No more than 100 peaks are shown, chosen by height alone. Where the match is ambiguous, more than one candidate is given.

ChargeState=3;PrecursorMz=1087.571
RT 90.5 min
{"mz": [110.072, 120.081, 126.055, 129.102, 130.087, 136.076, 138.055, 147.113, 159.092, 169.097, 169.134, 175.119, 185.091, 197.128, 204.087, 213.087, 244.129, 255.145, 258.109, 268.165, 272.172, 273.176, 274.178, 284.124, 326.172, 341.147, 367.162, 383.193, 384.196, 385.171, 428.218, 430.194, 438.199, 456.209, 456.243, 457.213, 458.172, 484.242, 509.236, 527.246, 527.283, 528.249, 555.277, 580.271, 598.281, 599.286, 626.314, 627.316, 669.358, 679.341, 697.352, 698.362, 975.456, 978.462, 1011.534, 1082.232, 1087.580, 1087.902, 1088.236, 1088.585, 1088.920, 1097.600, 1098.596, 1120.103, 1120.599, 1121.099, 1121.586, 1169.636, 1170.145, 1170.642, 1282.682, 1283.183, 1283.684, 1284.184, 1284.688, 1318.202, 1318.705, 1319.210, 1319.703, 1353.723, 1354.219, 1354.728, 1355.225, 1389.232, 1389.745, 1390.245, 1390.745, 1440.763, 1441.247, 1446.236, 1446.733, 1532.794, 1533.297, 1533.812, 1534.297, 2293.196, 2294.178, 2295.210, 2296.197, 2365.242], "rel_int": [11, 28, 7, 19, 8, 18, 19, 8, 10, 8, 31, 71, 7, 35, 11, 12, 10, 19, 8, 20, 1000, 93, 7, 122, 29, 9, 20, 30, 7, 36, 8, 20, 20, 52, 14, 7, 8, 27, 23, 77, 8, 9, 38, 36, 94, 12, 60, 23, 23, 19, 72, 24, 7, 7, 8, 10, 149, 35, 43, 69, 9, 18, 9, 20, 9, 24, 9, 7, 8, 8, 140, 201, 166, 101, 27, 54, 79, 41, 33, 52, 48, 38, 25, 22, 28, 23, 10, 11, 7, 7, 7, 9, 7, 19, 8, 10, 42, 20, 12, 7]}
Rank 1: VPADTAAAPEVGPVLRPLYMDVQATTPLDPR (90%)
Modifications: none
Formula: C145H234N38O45S
Calculated monoisotopic mass: 3259.6911 Da
Cleavages seen: 12 of 30
Protein match: Cysteine desulfurase (NFS1, Q9Y697)
Precursor neutral mass: 3259.691 Da
Residues whose order the peaks leave open: V1-P2, P9-E10, G12-D21, V22-D29
Annotation: 175.119 (y1) | 272.172 (y2) | 1097.600 (y10) | 1120.103 (y20^2) | 1169.636 (y21^2) | 1282.682 (y23^2) | 1318.202 (y24^2) | 1353.723 (y25^2) | 1389.232 (y26^2) | 1532.794 (y29^2) | 197.128 (b2) | 268.165 (b3) | 383.193 (b4) | 484.242 (b5) | 555.277 (b6) | 626.314 (b7) | 697.352 (b8) | 255.145 (y2-17) | 679.341 (b8-18) | 169.134 (a2) | 456.243 (a5) | 527.283 (a6) | 669.358 (a8) | 169.097 (internal PA) | 185.091 (internal DP-28) | 213.087 (internal DP) | 244.129 (internal TAA) | 284.124 (internal PAD) | 326.172 (internal PEV) | 385.171 (internal PADT) | 456.209 (internal PADTA) | 527.246 (internal PADTAA) | 136.076 (imm. Y) | 273.176 (y2 13C) | 274.178 (y2 13C2) | 384.196 (b4 13C) | 457.213 (internal PADTA 13C) | 528.249 (internal PADTAA 13C) | 627.316 (b7 13C) | 698.362 (b8 13C) | 1098.596 (y10 13C) | 1120.599 (y20^2 13C) | 1121.099 (y20^2 13C2) | 1170.145 (y21^2 13C) | 1170.642 (y21^2 13C2) | 1283.183 (y23^2 13C) | 1283.684 (y23^2 13C2) | 1284.184 (y23^2 13C3) | 1318.705 (y24^2 13C) | 1319.210 (y24^2 13C2) | 1319.703 (y24^2 13C3) | 1354.219 (y25^2 13C) | 1354.728 (y25^2 13C2) | 1355.225 (y25^2 13C3) | 1389.745 (y26^2 13C) | 1390.245 (y26^2 13C2) | 1390.745 (y26^2 13C3) | 1533.297 (y29^2 13C) | 1533.812 (y29^2 13C2)

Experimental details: Species sampled: Homo sapiens. Sample conditions: material: kidney tissue; method: LC-MS/MS, Q Exactive HF. MS/MS fragmentation: HCD.